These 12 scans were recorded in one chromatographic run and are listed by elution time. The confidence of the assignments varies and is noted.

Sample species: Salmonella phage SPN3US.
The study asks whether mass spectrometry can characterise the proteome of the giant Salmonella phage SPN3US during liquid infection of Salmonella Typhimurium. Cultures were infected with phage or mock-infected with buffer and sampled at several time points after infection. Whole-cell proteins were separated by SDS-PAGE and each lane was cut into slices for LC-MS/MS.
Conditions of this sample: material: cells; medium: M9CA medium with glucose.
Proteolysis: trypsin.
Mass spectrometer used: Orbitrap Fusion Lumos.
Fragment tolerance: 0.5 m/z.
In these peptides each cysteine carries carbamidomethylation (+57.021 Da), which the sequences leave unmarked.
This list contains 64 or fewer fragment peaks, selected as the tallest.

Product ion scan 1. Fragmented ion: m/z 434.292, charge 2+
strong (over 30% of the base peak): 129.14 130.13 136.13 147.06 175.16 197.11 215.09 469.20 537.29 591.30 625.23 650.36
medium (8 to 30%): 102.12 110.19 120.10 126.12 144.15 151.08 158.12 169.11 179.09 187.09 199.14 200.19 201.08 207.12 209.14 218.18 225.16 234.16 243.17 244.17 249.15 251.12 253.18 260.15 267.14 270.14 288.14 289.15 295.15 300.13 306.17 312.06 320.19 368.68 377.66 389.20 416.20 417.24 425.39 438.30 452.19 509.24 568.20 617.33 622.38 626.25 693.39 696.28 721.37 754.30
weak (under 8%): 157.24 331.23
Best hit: LRPAVLAK
Assignment confidence: 0.99
Competing matches: none found
Molecular formula: C40H74N12O9 | Matched intensity: 28% | Cleavages seen: 7 of 7 | Order not fixed by the main ion series: none
Marked peaks:
m/z 129.14: y1-H2O
m/z 147.06: y1
m/z 537.29: b5
m/z 650.36: b6
m/z 721.37: b7
m/z 218.18: y2
m/z 754.30: y7
m/z 253.18: b2-NH3
m/z 251.12: y5++
m/z 377.66: y7++
m/z 270.14: b2
m/z 425.39: prec-H2O++
m/z 438.30: b4
m/z 331.23: y3

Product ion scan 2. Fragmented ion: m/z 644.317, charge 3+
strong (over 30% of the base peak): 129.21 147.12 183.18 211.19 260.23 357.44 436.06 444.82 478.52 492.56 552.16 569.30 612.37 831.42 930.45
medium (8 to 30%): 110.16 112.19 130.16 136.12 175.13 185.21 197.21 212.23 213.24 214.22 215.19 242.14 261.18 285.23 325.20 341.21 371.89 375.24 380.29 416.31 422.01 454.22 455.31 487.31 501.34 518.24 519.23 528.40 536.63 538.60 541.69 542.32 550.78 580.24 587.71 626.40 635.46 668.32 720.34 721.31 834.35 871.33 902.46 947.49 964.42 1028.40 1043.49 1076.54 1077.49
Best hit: QLAHDGHEIVYVPCHR
Assignment confidence: 0.99
Competing matches: none found
Molecular formula: C84H127N27O24S | Matched intensity: 29% | Cleavages seen: 8 of 15 | Order not fixed by the main ion series: Q1-L2, A3-H7, P13-H15
Marked peaks:
m/z 569.30: y4
m/z 831.42: y6
m/z 444.82: b8++
m/z 930.45: y7
m/z 668.32: y5
m/z 175.13: y1
m/z 501.34: b9++
m/z 285.23: a3 or y4++
m/z 110.16: H immonium
m/z 550.78: b10++
m/z 454.22: y3-H2O
m/z 136.12: Y immonium
m/z 380.29: b7++
m/z 242.14: b2
m/z 1043.49: y8

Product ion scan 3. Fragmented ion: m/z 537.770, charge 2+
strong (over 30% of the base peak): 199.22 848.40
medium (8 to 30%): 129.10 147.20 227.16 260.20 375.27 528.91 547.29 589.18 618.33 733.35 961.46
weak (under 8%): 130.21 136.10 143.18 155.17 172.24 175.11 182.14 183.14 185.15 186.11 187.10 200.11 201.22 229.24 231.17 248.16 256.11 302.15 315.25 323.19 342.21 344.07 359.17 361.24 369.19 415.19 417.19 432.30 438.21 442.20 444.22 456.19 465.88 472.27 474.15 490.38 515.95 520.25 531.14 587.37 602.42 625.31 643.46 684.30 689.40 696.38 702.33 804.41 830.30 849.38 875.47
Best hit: LLDDAGDDLK
Assignment confidence: 0.99
Competing matches: none found
Molecular formula: C45H75N11O19 | Matched intensity: 65% | Cleavages seen: 9 of 9 | Taxon: Salmonella phage | Order not fixed by the main ion series: none
Marked peaks:
m/z 199.22: a2
m/z 848.40: y8
m/z 618.33: y6
m/z 961.46: y9
m/z 227.16: b2
m/z 733.35: y7
m/z 260.20: y2
m/z 528.91: prec-H2O++
m/z 547.29: y5
m/z 147.20: y1
m/z 129.10: y1-H2O
m/z 375.27: y3
m/z 849.38: y8 13C
m/z 342.21: b3
m/z 830.30: y8-H2O
m/z 490.38: y4

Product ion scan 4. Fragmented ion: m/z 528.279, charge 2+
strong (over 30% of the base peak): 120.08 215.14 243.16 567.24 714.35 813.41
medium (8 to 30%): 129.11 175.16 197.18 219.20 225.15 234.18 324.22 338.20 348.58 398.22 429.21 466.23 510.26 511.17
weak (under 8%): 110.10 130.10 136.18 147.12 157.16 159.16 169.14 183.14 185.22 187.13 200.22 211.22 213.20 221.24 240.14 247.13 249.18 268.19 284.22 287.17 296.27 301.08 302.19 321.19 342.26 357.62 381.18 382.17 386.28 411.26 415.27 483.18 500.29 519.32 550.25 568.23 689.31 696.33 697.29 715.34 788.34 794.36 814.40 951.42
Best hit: EIVFTQYR
Assignment confidence: 0.99
Competing matches: none found
Molecular formula: C49H74N12O14 | Matched intensity: 68% | Cleavages seen: 6 of 7 | Taxon: Salmonella phage | Order not fixed by the main ion series: E1-I2
Marked peaks:
m/z 714.35: y5
m/z 215.14: a2
m/z 813.41: y6
m/z 567.24: y4
m/z 243.16: b2
m/z 120.08: F immonium
m/z 466.23: y3
m/z 175.16: y1
m/z 324.22: b3-H2O
m/z 225.15: b2-H2O
m/z 398.22: y6-H2O++
m/z 338.20: y2
m/z 348.58: y5-H2O++
m/z 696.33: y5-H2O
m/z 136.18: Y immonium
m/z 519.32: prec-H2O++
m/z 342.26: b3
m/z 157.16: y1-H2O
m/z 814.40: y6 13C
m/z 284.22: y4++
m/z 715.34: y5 13C
m/z 321.19: y2-NH3
m/z 568.23: y4 13C
m/z 550.25: y4-NH3

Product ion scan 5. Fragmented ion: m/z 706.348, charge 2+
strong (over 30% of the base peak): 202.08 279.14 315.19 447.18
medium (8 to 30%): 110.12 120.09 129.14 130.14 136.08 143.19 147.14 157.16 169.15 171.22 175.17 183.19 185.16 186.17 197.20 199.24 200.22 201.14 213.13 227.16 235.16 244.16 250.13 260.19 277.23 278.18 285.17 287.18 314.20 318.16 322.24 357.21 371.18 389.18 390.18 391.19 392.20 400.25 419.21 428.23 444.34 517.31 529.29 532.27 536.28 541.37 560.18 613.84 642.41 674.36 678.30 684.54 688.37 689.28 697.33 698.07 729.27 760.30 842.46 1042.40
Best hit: ANPSSLLSTCYAK
Assignment confidence: 0.90
Competing matches: none found
Molecular formula: C60H98N16O21S | Matched intensity: 19% | Cleavages seen: 7 of 12 | Order not fixed by the main ion series: A1-N2, P3-S4, S5-L6, C10-A12
Marked peaks:
m/z 129.14: y1-H2O
m/z 697.33: prec-H2O++
m/z 136.08: Y immonium
m/z 729.27: y6
m/z 613.84: y11++
m/z 842.46: y7
m/z 147.14: y1
m/z 642.41: y5
m/z 1042.40: y9
m/z 541.37: y4
m/z 201.14: y2-NH3
m/z 169.15: b2-NH3
m/z 200.22: y2-H2O

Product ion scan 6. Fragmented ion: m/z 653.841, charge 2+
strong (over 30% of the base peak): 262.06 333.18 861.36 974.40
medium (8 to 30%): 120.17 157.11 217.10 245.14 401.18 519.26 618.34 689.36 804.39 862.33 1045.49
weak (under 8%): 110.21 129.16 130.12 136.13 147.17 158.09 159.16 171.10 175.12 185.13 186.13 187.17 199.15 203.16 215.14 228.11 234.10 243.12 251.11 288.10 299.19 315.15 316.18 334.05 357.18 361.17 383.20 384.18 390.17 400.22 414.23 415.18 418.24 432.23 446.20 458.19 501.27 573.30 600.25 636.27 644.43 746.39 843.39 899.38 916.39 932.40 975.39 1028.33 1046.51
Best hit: FNAIGDAVSAVSR
Assignment confidence: 0.99
Competing matches: none found
Molecular formula: C56H91N17O19 | Matched intensity: 71% | Cleavages seen: 9 of 12 | Order not fixed by the main ion series: F1-A3, V11-S12
Marked peaks:
m/z 861.36: y9
m/z 262.06: b2 or y2
m/z 333.18: b3
m/z 974.40: y10
m/z 689.36: y7
m/z 1045.49: y11 or b11
m/z 519.26: y5
m/z 804.39: y8
m/z 618.34: y6
m/z 157.11: y1-H2O
m/z 245.14: y2-NH3 or b2-NH3
m/z 862.33: y9 13C
m/z 175.12: y1
m/z 234.10: a2
m/z 315.15: b3-H2O
m/z 418.24: a4
m/z 843.39: y9-H2O
m/z 432.23: y4
m/z 361.17: y3
m/z 414.23: y4-H2O
m/z 975.39: y10 13C
m/z 501.27: y5-H2O
m/z 446.20: b4

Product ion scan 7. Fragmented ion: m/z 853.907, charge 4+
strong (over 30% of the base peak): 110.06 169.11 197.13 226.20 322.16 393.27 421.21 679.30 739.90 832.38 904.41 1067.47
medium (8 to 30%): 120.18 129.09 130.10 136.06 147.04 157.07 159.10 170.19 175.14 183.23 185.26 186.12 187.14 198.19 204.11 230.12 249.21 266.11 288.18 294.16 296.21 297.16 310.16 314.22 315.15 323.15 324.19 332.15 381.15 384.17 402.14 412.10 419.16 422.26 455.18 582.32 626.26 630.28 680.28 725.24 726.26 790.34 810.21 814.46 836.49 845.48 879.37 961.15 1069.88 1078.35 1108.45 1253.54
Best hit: [Gln->pyro-Glu]-QIPVLASQDWHPAQHGSFASQHQAEPYSQGK
Assignment confidence: 0.90
Competing matches: none found
Molecular formula: C152H218N44O47 | Matched intensity: 36% | Cleavages seen: 9 of 30 | Order not fixed by the main ion series: Q1-P3, L5-Q23, A24-E25
Marked peaks:
m/z 197.13: a2
m/z 679.30: y6
m/z 110.06: H immonium
m/z 322.16: b3
m/z 421.21: b4
m/z 393.27: a4
m/z 129.09: y1-H2O
m/z 419.16: y4
m/z 204.11: y2
m/z 790.34: y7-H2O
m/z 147.04: y1
m/z 402.14: y4-NH3
m/z 315.15: y3-NH3
m/z 136.06: Y immonium
m/z 294.16: a3
m/z 332.15: y3
m/z 879.37: y8
m/z 159.10: W immonium
m/z 120.18: F immonium
m/z 582.32: y5

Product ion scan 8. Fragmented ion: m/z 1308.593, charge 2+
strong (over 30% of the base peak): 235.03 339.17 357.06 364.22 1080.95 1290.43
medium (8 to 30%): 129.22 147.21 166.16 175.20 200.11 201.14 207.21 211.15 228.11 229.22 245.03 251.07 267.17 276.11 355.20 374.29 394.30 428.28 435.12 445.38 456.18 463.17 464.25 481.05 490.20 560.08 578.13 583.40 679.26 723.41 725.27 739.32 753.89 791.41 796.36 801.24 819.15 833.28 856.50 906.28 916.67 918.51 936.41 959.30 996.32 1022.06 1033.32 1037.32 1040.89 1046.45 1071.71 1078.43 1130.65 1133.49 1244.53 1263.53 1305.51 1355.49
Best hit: EVQVPHEVDFMTASSYGSGMSTTR
Assignment confidence: 0.99
Competing matches: none found
Molecular formula: C110H170N30O40S2 | Matched intensity: 43% | Cleavages seen: 13 of 23 | Order not fixed by the main ion series: E1-Q3, P5-E7, F10-M11, T12-A13, S18-T22
Marked peaks:
m/z 357.06: b3
m/z 339.17: b3-H2O
m/z 1080.95: y20++
m/z 175.20: y1
m/z 796.36: y8
m/z 1046.45: y10
m/z 428.28: a4
m/z 1133.49: y11
m/z 456.18: b4
m/z 211.15: b2-H2O
m/z 1305.51: y13
m/z 819.15: b7
m/z 918.51: b8
m/z 801.24: b7-H2O
m/z 739.32: y7
m/z 791.41: a7
m/z 1033.32: b9
m/z 276.11: y2
m/z 1130.65: y21++
m/z 959.30: y9

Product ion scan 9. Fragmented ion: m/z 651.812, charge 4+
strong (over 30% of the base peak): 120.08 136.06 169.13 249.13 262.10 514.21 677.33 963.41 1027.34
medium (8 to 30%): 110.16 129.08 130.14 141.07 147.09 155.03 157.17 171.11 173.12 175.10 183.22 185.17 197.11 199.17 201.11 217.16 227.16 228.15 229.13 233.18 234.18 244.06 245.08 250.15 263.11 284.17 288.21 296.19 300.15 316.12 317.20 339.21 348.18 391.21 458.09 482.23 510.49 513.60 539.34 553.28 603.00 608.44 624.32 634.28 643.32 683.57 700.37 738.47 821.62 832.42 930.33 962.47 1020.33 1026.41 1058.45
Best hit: FNMPSSDAIYLHDTPNHTLFQR
Assignment confidence: 0.90
Competing matches: none found
Molecular formula: C116H170N32O35S | Matched intensity: 29% | Cleavages seen: 5 of 21 | Order not fixed by the main ion series: F1-N2, M3-P4, S5-I9, Y10-L11, H12-Q21
Marked peaks:
m/z 120.08: F immonium
m/z 136.06: Y immonium
m/z 262.10: b2
m/z 963.41: b9
m/z 175.10: y1
m/z 157.17: y1-H2O
m/z 245.08: b2-NH3
m/z 110.16: H immonium
m/z 821.62: y13++
m/z 244.06: b2-H2O
m/z 683.57: y11++
m/z 1058.45: y18++
m/z 832.42: b8-H2O

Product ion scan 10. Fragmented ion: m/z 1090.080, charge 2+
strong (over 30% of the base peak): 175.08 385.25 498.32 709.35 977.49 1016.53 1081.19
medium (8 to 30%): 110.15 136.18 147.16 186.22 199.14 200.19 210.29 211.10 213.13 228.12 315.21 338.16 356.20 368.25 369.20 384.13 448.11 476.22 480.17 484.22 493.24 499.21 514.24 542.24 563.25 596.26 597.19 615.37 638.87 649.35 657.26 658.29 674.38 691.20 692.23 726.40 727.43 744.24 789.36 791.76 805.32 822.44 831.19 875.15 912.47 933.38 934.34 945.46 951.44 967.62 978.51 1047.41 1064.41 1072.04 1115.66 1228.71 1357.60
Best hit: QVQHSELELVANFADIPLR
Assignment confidence: 0.99
Competing matches: none found
Molecular formula: C97H155N27O30 | Matched intensity: 57% | Cleavages seen: 12 of 18 | Order not fixed by the main ion series: Q1-V2, S5-E6, N12-D15, P17-L18
Marked peaks:
m/z 498.32: y4
m/z 1016.53: y9
m/z 385.25: y3
m/z 1081.19: prec-H2O++
m/z 175.08: y1
m/z 709.35: b6
m/z 1228.71: y11
m/z 1115.66: y10
m/z 692.23: b6-NH3
m/z 110.15: H immonium
m/z 1047.41: b9-NH3
m/z 945.46: y8
m/z 805.32: b7-NH3
m/z 912.47: y16++
m/z 356.20: b3
m/z 338.16: b3-H2O
m/z 368.25: y3-NH3
m/z 563.25: b5-NH3
m/z 228.12: b2
m/z 934.34: b8-NH3
m/z 933.38: b8-H2O
m/z 200.19: a2
m/z 476.22: b4-NH3
m/z 499.21: y4 13C
m/z 822.44: b7
m/z 1357.60: y12
m/z 1064.41: b9
m/z 493.24: b4
m/z 951.44: b8

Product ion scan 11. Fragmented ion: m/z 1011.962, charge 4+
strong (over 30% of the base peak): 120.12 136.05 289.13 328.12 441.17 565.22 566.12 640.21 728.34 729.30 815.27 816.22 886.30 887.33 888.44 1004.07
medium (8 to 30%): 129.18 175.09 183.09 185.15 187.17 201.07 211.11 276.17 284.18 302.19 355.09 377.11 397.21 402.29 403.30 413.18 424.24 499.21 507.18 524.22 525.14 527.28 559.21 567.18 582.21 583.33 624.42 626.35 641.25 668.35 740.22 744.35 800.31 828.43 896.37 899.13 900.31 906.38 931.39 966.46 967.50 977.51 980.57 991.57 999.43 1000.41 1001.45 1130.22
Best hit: EATFQTTEPTRDEFPLGEAGDVM[Oxidation]FNDMIASYYINR
Assignment confidence: 0.60
Competing matches: EATFQTTEPTRDEFPLGEAGDVMFNDM[Oxidation]IASYYINR, 0.30
Positional isomers that this scan does not fully resolve.
Taxon: Salmonella phage
Marked peaks (first sequence):
m/z 886.30: y7
m/z 815.27: y6
m/z 120.12: F immonium
m/z 816.22: y6 13C
m/z 728.34: y5
m/z 565.22: y4
m/z 136.05: Y immonium
m/z 289.13: y2
m/z 284.18: b3-H2O
m/z 402.29: y3
m/z 175.09: y1
m/z 183.09: b2-H2O
m/z 302.19: b3
m/z 999.43: y8
m/z 201.07: b2
m/z 559.21: b5-H2O
m/z 980.57: y25+++

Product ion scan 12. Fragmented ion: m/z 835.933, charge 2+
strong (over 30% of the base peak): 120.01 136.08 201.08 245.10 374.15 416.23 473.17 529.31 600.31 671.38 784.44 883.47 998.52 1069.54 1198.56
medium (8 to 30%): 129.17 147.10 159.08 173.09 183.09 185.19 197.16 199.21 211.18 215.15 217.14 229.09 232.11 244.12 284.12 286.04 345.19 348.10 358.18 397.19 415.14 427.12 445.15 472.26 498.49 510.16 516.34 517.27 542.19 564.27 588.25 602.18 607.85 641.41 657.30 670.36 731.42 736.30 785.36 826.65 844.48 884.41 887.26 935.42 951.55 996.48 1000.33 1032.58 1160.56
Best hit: DEEVEADVIAAIALGR
Assignment confidence: 0.99
Competing matches: none found
Molecular formula: C71H119N19O27 | Matched intensity: 53% | Cleavages seen: 13 of 15 | Order not fixed by the main ion series: D1-E2, G15-R16
Marked peaks:
m/z 374.15: b3
m/z 784.44: y8
m/z 1198.56: y12
m/z 671.38: y7
m/z 245.10: b2
m/z 1069.54: y11
m/z 998.52: y10
m/z 416.23: y4
m/z 883.47: y9
m/z 600.31: y6
m/z 473.17: b4
m/z 529.31: y5
m/z 887.26: b8
m/z 602.18: b5
m/z 345.19: y3
m/z 217.14: a2
m/z 445.15: a4
m/z 1000.33: b9
m/z 232.11: y2
m/z 785.36: y8 13C
m/z 884.41: y9 13C